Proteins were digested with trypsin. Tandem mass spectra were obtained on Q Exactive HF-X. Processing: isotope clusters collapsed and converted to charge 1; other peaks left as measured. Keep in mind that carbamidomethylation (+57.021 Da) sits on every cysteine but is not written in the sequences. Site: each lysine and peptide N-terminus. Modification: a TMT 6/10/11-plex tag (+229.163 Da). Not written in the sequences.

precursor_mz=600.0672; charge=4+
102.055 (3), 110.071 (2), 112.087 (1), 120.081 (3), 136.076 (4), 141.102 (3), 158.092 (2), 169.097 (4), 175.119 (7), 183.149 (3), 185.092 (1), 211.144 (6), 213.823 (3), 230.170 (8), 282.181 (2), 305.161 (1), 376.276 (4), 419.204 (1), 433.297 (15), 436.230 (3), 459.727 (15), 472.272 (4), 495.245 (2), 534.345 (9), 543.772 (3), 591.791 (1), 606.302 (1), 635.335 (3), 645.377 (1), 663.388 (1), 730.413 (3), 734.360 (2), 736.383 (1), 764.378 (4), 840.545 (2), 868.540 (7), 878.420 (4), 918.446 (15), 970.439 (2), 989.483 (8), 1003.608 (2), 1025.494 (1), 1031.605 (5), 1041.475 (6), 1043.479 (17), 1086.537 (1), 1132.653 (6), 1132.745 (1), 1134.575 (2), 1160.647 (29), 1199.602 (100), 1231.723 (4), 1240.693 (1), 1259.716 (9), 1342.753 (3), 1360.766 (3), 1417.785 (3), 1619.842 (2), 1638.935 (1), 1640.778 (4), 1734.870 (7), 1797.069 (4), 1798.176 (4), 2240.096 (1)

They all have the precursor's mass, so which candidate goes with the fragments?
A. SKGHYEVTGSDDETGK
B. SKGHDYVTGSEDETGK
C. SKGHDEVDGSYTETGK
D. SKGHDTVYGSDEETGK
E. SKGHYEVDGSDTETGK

The answer is A. Matching b and y ions: 12 for A, 7 for B, 6 for C, 6 for D and 9 for E.

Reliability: 99%
Ion assignments: b6+ 1160.647 | y2+ 433.297 | b7+ 1259.716 | y3+ 534.345 | tag ion 230.170 | b4+ 868.540 | b12+ 1734.870 | a6+ 1132.653 | b5+ 1031.605 | y1+ 376.276 | Y immonium 136.076 | a7+ 1231.723 | b8-H2O+ 1342.753 | b8+ 1360.766 | E immonium 102.055 | b9+ 1417.785 | a5+ 1003.608 | H immonium 110.071 | a4+ 840.545 | b11+ 1619.842 | y4-H2O+ 645.377 | y4+ 663.388